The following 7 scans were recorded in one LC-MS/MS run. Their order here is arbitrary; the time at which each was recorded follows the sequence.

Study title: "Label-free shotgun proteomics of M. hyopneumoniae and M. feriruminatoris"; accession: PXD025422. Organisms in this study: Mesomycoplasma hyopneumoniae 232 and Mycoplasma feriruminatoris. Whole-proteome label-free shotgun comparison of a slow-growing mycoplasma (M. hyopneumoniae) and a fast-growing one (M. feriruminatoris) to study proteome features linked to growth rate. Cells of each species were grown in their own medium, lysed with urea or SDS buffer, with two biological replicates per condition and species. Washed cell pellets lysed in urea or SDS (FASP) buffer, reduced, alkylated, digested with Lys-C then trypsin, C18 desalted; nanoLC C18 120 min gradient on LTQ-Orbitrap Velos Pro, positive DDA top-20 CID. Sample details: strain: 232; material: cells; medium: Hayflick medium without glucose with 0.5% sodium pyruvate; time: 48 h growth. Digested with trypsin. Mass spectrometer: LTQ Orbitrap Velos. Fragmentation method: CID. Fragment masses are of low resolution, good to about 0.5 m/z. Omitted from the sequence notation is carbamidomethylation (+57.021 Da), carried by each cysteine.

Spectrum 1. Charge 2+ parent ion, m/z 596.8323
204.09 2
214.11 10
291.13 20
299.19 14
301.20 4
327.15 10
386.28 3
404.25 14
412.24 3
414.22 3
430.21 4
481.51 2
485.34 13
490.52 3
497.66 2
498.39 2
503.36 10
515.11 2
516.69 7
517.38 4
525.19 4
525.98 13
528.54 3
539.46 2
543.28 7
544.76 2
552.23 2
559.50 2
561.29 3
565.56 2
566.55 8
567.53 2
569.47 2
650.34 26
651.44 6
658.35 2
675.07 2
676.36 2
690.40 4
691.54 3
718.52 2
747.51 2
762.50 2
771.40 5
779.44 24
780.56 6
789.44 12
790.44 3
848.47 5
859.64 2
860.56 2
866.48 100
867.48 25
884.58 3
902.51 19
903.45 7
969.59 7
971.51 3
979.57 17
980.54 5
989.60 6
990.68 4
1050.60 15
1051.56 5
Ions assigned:
- 214.11: b(3)
- 291.13: y(3)
- 299.19: a(4)
- 327.15: b(4)
- 404.25: y(4)
- 414.22: b(5)
- 485.34: y(5)-H2O
- 503.36: y(5)
- 525.19: b(6)-H2O
- 525.98: y(10)^2
- 543.28: b(6)
- 561.29: y(11)^2
- 650.34: y(6)
- 651.44: y(6) isotope
- 690.40: b(7)
- 771.40: b(8)-H2O
- 779.44: y(7)
- 780.56: y(7) isotope
- 789.44: b(8)
- 790.44: b(8) isotope
- 848.47: y(8)-H2O
- 866.48: y(8)
- 867.48: y(8) isotope
- 884.58: b(9)-H2O
- 902.51: b(9)
- 903.45: b(9) isotope
- 971.51: b(10)-H2O
- 979.57: y(9)
- 980.54: y(9) isotope
- 989.60: b(10)
- 990.68: b(10) isotope
- 1050.60: y(10)
- 1051.56: y(10) isotope
Matches:
* AAAISEFVLSGK - very strong, 99%
Eluted at 74.1 min

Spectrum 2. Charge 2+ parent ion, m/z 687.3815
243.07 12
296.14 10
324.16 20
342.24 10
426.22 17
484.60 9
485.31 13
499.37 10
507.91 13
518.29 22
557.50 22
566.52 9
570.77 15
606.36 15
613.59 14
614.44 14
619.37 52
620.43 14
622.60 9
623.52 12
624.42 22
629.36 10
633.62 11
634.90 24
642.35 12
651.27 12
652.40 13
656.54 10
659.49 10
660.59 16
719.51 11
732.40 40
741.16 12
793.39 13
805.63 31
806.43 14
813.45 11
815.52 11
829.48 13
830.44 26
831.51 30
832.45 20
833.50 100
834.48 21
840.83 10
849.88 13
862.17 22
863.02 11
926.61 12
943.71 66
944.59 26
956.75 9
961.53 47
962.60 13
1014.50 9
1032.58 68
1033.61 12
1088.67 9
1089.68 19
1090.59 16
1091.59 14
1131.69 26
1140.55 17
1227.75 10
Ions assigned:
- 243.07: b(2)
- 324.16: b(3)-H2O
- 342.24: b(3)
- 518.29: y(4)
- 566.52: y(10)^2
- 619.37: y(5)
- 620.43: y(5) isotope
- 624.42: b(6)-H2O
- 642.35: b(6)
- 732.40: y(6)
- 833.50: y(7)
- 834.48: y(7) isotope
- 961.53: y(8)
- 962.60: y(8) isotope
- 1032.58: y(9)
- 1033.61: y(9) isotope
- 1131.69: y(10)
- 1227.75: b(11) or y(11)-NH3
Matches:
* ELVAQTLTELEK - very strong, 99%
Eluted at 81.0 min

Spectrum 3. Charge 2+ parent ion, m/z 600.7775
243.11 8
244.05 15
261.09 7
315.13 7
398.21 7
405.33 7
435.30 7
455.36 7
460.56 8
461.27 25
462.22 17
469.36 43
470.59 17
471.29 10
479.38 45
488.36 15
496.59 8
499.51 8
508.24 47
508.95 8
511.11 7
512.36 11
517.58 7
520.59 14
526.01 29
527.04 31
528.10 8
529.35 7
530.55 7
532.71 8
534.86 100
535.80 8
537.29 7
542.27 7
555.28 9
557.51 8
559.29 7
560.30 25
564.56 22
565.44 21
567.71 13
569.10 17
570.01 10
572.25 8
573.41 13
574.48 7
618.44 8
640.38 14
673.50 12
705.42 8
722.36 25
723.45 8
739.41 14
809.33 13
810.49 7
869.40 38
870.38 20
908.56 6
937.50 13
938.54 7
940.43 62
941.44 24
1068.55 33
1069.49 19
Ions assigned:
- 243.11: y(2)-H2O
- 261.09: y(2)
- 315.13: y(3)-NH3
- 435.30: b(7)^2
- 461.27: b(4)-H2O or y(4)-H2O
- 479.38: y(4) or b(4)
- 534.86: b(9)^2
- 722.36: y(6) or b(6)
- 869.40: b(7)
- 870.38: b(7) isotope
- 940.43: b(8)
- 941.44: b(8) isotope
- 1068.55: b(9)
- 1069.49: y(9)
Matches:
* MPLHQDFAQN - very strong, 99%
Eluted at 47.2 min

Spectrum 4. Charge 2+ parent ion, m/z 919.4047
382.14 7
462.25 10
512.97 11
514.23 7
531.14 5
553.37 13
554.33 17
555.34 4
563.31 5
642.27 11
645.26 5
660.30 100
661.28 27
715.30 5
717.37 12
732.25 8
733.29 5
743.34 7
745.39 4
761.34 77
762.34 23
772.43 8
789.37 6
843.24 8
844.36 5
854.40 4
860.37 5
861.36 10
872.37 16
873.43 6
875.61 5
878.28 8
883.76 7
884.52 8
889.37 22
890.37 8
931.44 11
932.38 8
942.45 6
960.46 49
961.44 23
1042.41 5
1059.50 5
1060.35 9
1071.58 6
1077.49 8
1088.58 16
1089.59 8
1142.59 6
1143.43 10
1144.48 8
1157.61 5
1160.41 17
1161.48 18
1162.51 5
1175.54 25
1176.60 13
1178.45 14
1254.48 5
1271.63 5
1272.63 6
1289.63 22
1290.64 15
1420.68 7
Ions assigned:
- 462.25: y(3)
- 531.14: b(5)-H2O
- 563.31: y(4)
- 642.27: y(5)-H2O
- 660.30: y(5)
- 661.28: y(5) isotope
- 732.25: b(7)-H2O
- 743.34: y(6)-H2O
- 761.34: y(6)
- 762.34: y(6) isotope
- 860.37: b(8)-H2O
- 861.36: b(8)-NH3
- 872.37: y(7)-NH3
- 873.43: y(7)-NH3 isotope
- 878.28: b(8)
- 889.37: y(7)
- 890.37: y(7) isotope
- 942.45: y(8)-H2O
- 960.46: y(8)
- 961.44: y(8) isotope
- 1059.50: b(10)-H2O
- 1060.35: b(10)-NH3
- 1071.58: y(9)-NH3
- 1077.49: b(10)
- 1088.58: y(9)
- 1089.59: y(9) isotope
- 1157.61: y(10)-H2O
- 1160.41: b(11)-H2O
- 1161.48: b(11)-NH3
- 1162.51: b(11)-NH3 isotope
- 1175.54: y(10)
- 1176.60: y(10) isotope
- 1178.45: b(11)
- 1271.63: y(11)-H2O
- 1272.63: y(11)-NH3
- 1289.63: y(11)
- 1290.64: y(11) isotope
- 1420.68: y(12)
Matches:
* ENSSMNSQAQTPTWEK - very strong, 99%
Eluted at 45.5 min

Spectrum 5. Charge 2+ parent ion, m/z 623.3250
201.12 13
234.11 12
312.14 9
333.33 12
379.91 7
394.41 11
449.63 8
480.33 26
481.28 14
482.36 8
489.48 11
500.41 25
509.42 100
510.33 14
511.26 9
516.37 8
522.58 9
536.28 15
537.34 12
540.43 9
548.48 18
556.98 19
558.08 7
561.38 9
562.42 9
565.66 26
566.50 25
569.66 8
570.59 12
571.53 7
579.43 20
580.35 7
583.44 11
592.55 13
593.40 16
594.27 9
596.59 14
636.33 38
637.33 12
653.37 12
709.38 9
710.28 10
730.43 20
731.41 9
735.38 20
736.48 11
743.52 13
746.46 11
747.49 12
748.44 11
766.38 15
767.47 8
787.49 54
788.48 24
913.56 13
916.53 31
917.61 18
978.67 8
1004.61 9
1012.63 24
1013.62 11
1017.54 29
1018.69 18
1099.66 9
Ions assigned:
- 201.12: a(2)
- 234.11: y(2)
- 312.14: b(3)-H2O
- 333.33: y(3)
- 394.41: y(7)^2
- 449.63: y(8)-H2O^2
- 480.33: y(4)
- 509.42: y(9)^2
- 516.37: b(5)
- 593.40: y(5)
- 653.37: b(6)
- 730.43: y(6)
- 731.41: y(6) isotope
- 766.38: b(7)
- 767.47: b(7) isotope
- 787.49: y(7)
- 788.48: y(7) isotope
- 913.56: b(8)
- 916.53: y(8)
- 917.61: y(8) isotope
- 1012.63: b(9)
- 1013.62: b(9) isotope
- 1017.54: y(9)
- 1018.69: y(9) isotope
- 1099.66: b(10)
Matches:
* DLTEGHIFVSK - very strong, 99%
Eluted at 56.2 min

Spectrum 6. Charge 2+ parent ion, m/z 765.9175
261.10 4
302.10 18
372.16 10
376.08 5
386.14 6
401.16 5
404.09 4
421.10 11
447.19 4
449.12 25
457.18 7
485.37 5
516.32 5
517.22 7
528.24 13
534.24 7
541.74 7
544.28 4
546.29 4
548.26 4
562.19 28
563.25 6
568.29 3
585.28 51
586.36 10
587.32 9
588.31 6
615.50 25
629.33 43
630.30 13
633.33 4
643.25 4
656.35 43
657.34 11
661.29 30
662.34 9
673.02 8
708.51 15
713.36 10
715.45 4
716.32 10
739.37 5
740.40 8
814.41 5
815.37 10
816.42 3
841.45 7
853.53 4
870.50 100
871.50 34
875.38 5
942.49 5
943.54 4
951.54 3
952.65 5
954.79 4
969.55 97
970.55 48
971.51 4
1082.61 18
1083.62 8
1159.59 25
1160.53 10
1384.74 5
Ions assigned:
- 302.10: b(3)
- 372.16: y(3)
- 421.10: a(4)
- 449.12: b(4)
- 485.37: y(9)^2
- 528.24: y(4)
- 534.24: a(5)
- 541.74: y(10)^2
- 544.28: b(5)-H2O
- 562.19: b(5)
- 563.25: b(5) isotope
- 568.29: y(5)-NH3
- 585.28: y(5)
- 586.36: y(5) isotope
- 615.50: y(11)^2
- 629.33: b(12)^2
- 633.33: a(6)
- 643.25: b(6)-H2O
- 656.35: y(6)
- 657.34: y(6) isotope
- 661.29: b(6)
- 662.34: b(6) isotope
- 673.02: y(12)^2
- 708.51: y(13)^2
- 739.37: y(7)-H2O
- 740.40: y(7)-NH3
- 853.53: y(8)-NH3
- 870.50: y(8)
- 871.50: y(8) isotope
- 875.38: b(8)
- 951.54: y(9)-H2O
- 969.55: y(9)
- 970.55: y(9) isotope
- 1082.61: y(10)
- 1083.62: y(10) isotope
- 1159.59: b(11)
- 1160.53: b(11) isotope
- 1384.74: b(13)
Matches:
* DADFIVITAGRPQK - very strong, 99%
Eluted at 64.8 min

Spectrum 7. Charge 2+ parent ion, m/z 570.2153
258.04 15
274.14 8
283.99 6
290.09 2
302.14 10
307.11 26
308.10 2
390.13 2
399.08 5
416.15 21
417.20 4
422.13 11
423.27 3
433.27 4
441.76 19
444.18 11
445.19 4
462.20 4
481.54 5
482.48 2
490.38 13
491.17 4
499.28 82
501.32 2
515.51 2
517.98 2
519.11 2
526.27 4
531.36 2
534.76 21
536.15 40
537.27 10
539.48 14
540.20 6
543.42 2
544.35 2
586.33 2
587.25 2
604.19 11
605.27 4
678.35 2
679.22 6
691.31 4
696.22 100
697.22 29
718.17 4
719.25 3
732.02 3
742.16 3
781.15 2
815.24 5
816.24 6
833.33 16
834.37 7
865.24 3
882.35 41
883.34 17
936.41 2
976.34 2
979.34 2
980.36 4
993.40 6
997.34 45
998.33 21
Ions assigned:
- 258.04: b(3)
- 290.09: y(2)-NH3
- 307.11: y(2)
- 416.15: a(4)
- 422.13: y(3)
- 423.27: y(3) isotope
- 441.76: y(6)^2
- 444.18: b(4)
- 445.19: b(4) isotope
- 490.38: y(7)-H2O^2
- 499.28: y(7)^2
- 534.76: y(8)^2
- 536.15: y(4)
- 537.27: y(4) isotope
- 604.19: b(5)
- 605.27: b(5) isotope
- 679.22: y(5)-NH3
- 696.22: y(5)
- 697.22: y(5) isotope
- 718.17: b(6)
- 815.24: b(7)-H2O
- 816.24: b(7)-NH3
- 833.33: b(7)
- 834.37: b(7) isotope
- 865.24: y(6)-NH3
- 882.35: y(6)
- 883.34: y(6) isotope
- 976.34: b(8)-NH3
- 979.34: y(7)-H2O
- 980.36: y(7)-NH3
- 993.40: b(8)
- 997.34: y(7)
- 998.33: y(7) isotope
Matches:
* AADWCNDCK - very strong, 99%
Eluted at 31.3 min